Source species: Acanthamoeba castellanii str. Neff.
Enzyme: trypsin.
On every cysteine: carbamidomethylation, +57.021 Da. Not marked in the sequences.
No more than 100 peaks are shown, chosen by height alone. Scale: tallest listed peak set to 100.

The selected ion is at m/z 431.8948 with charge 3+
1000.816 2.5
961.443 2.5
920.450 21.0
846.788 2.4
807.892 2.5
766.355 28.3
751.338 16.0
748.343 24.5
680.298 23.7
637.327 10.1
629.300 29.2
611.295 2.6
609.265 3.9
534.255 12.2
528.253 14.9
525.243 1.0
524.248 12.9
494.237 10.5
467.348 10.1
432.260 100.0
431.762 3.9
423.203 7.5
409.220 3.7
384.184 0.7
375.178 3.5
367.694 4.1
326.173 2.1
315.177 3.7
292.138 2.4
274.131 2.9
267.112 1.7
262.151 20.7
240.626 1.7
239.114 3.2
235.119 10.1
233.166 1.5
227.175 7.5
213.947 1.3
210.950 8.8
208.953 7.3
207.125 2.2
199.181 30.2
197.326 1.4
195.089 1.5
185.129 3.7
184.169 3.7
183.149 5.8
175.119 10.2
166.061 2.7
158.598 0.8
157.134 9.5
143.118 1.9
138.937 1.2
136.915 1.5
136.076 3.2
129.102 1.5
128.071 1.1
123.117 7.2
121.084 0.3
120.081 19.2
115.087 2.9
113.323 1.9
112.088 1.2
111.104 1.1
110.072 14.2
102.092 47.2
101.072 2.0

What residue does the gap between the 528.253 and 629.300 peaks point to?
The gap is 101.047, which matches threonine (T), residue mass 101.048.

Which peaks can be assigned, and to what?
y1 at 175.12, y2 at 262.15, y4 at 528.25, y5 at 629.30, y6 at 766.36, y9 2+ at 534.26, b2 at 227.18, y5-H2O at 611.30, y6-H2O at 748.34, y7-H2O 2+ at 423.20, a2 at 199.18, internal PH-CO at 207.13, internal PH at 235.12, internal HT at 239.11, internal GPH at 292.14, Imm-H at 110.07, Imm-R-NH3 at 112.09, Imm-F at 120.08, Imm-F iso1 at 121.08

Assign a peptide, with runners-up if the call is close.
1) LLFGPHTHESR | 99%